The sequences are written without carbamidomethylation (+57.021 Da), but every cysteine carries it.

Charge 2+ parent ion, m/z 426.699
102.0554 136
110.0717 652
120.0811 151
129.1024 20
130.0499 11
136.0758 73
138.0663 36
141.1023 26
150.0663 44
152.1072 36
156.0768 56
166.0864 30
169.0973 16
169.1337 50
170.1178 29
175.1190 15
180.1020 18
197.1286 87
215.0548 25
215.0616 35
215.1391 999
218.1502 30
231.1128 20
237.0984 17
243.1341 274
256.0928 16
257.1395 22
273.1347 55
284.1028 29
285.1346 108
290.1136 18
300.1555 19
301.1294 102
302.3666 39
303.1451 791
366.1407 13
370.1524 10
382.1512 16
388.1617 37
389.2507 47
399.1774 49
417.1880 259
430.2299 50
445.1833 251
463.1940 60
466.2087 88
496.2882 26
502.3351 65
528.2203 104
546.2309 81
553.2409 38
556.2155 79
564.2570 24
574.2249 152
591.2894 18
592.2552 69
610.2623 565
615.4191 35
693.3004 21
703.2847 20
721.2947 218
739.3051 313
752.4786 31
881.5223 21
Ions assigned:
  166.0864 y1
  303.1451 y2
  466.2087 y3
  553.2409 y4
  610.2623 y5
  739.3051 y6
  370.1524 y6 2+
  243.1341 b2
  300.1555 b3
  285.1346 y2-H2O
  592.2552 y5-H2O
  721.2947 y6-H2O
  215.1391 a2
  273.1347 int(YH-CO)
  301.1294 int(YH)
  388.1617 int(SYH)
  445.1833 int(GSYH)
  102.0554 Imm-E
  110.0717 Imm-H
  120.0811 Imm-F
  136.0758 Imm-Y
Possible peptides:
  LEGSYHF - 0.99
Elemental formula: C40H53N9O12; Share of listed intensity explained: 73%; Order not shown by the fragments: none

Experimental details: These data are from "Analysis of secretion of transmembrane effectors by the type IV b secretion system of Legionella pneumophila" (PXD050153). Source organism: Legionella pneumophila. The proteins had been digested by trypsin. Acquisition details: instrument Q Exactive, fragmentation HCD.